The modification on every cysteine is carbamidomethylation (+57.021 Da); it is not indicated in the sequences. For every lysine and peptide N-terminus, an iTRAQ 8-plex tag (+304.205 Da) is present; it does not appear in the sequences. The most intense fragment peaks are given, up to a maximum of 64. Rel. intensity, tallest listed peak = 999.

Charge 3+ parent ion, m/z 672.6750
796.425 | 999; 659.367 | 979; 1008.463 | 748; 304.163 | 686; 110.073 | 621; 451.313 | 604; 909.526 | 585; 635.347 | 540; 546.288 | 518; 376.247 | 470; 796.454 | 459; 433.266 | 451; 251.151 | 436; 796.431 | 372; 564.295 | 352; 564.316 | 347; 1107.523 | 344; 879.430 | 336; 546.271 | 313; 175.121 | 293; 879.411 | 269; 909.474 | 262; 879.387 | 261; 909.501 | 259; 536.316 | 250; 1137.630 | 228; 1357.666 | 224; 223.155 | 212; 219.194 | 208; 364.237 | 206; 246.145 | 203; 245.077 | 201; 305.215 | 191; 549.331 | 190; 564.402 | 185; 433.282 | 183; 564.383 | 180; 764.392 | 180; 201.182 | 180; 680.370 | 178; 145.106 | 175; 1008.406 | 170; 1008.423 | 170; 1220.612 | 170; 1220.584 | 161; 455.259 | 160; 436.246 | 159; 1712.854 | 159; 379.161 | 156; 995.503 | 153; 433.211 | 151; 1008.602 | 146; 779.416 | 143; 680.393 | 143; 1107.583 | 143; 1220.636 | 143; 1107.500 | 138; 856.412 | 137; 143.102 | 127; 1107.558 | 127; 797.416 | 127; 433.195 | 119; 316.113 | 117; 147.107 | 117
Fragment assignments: 110.073 is immonium H, 175.121 is y1, 223.155 is LH-CO internal, 245.077 is ED internal, 251.151 is LH internal, 304.163 is y2, 305.215 is whole tag, 316.113 is AED internal, 376.247 is b1, 433.211 is y3, 433.266 is b2, 455.259 is y7 2+, 536.316 is a3, 546.288 is y4, 564.316 is b3, 635.347 is b4, 659.367 is y5, 764.392 is b5, 779.416 is y6-NH3, 796.431 is y6, 879.411 is b6, 909.526 is y7, 1008.463 is b7, 1008.602 is y8, 1107.523 is b8, 1137.630 is y9, 1220.612 is b9, 1357.666 is b10, 1712.854 is b13
Candidates, best first:
* AGMAEDEVLHLIEER: confident
Formula: C79[13C]7H142N23[15N]O29S; Precursor mass error: -13.3 ppm; Explained intensity: 56%; Bond coverage: 14 of 14; Protein match: cysteine--tRNA ligase (Ahy_A09g042063, A0A445BEP8); Position in protein: 452-466; Observed mass: 2015.003 Da; Order not shown by the fragments: none

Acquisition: Origin (species): Arachis hypogaea. Recorded for this sample: run type: fraction series; material: shell; extract: high-pH reversed-phase peptide fraction; itraq channels: mixed treatment conditions. The protease here was trypsin. Analysis was carried out on TripleTOF 5600.